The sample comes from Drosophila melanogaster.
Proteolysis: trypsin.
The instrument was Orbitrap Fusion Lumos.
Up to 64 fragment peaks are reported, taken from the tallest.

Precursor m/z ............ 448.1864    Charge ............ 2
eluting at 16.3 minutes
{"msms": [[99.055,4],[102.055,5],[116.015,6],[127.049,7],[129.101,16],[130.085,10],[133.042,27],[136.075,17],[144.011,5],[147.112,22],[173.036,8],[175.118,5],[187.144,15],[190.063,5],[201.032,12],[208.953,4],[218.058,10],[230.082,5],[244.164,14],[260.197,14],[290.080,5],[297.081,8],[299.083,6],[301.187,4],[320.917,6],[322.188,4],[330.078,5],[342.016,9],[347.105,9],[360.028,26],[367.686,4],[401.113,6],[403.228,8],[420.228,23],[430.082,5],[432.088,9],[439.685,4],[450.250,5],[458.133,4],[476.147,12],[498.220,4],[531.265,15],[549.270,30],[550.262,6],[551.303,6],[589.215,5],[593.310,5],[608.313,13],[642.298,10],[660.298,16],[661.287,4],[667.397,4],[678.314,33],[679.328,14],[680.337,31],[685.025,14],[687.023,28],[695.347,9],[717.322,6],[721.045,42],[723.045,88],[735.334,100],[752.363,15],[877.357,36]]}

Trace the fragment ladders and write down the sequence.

With a charge of 2+, the precursor at m/z 448.1864 amounts to 894.358 Da as a neutral molecule.

Reading from the C-terminal end, the y series starts at water plus a proton (19.018):
y1 147.112: +128.094 = K
y2 260.197: +113.085 = L/I
y3 420.228: +160.031 = C(+57.02)
y4 549.270: +129.042 = E
y5 678.314: +129.044 = E
y6 735.334: +57.020 = G
Gap between the last y ion and the whole peptide (MH+): 160.03 = C(+57.02)

The b-ion series, read from the N-terminus, with a start of 1.007 (one proton):
b2 218.058: +217.051 = tentatively C(+57.02) + G, order unknown
b3 347.105: +129.047 = E
b4 476.147: +129.042 = E
From the last b ion to the whole peptide (MH+ - H2O): 401.21 = an unread stretch

matched_peptide = C(cam)GEEC(cam)LK; calculated_mass = 894.358 Da. Telling L from I takes more than these masses.

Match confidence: secure
Matched peaks:
- y1 +K, 147.112
- y2 +L, 260.197
- y3 +C(cam), 420.228
- y4 +E, 549.270
- y5 +E, 678.314
- y6 +G, 735.334
- b2 +C(cam)G, 218.058
- b3 +E, 347.105
- b4 +E, 476.147
- y1-18, 129.101
- y1-17, 130.085
- y4-18, 531.265
- y5-18, 660.298
- y5-17, 661.287
- y6-18, 717.322
- b4-18, 458.133
- a1, 133.042
- a2, 190.063
- imm E, 102.055